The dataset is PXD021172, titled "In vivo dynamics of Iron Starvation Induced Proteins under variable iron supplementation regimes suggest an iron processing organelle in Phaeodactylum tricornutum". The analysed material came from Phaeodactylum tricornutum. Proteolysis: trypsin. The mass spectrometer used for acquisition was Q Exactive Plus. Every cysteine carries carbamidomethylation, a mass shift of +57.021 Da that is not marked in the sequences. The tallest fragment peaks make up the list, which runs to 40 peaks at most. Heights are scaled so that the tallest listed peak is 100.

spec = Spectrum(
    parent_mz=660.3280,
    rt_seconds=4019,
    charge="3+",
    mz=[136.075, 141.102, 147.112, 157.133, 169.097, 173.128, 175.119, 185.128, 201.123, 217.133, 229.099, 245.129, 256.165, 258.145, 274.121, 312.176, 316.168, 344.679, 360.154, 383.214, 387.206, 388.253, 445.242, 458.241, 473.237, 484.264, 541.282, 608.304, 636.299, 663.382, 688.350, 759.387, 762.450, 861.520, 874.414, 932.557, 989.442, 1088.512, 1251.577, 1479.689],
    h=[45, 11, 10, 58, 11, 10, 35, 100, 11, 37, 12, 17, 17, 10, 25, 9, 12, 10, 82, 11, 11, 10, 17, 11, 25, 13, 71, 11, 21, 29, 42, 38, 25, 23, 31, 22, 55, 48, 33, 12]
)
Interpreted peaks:
b2	185.128
internal PFD	360.154
y5	541.282
a2	157.133
y9	989.442
y10	1088.512
imm Y	136.075
y6	688.350
y7	759.387
internal PF-CO	217.133
y1	175.119
y11	1251.577
y8	874.414
internal PFDL	473.237
internal PFDLY	636.299
internal PF	245.129
b3	256.165
y4	484.264
y13	1479.689
internal AP	169.097
y3	383.214
internal AP-CO	141.102
y6(2+)	344.679
y2	312.176
Candidate: LAAPFDLYVN(deam)DAFGTAHR
Confidence: firm, 99%
Molecular formula: C91H131N23O27 | Precursor error: +1.9 ppm | Explained intensity: 77% | Bonds covered: 14 of 17 | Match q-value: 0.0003 | Protein: Phosphoglycerate kinase (PGK1, Q9M7P7) | Residues: 177-194 | Taxon: Phaeodactylum tricornutum | Precursor neutral mass: 1977.962 Da | Stretches of unproven order: L1-A2, P4-F5, D6-L7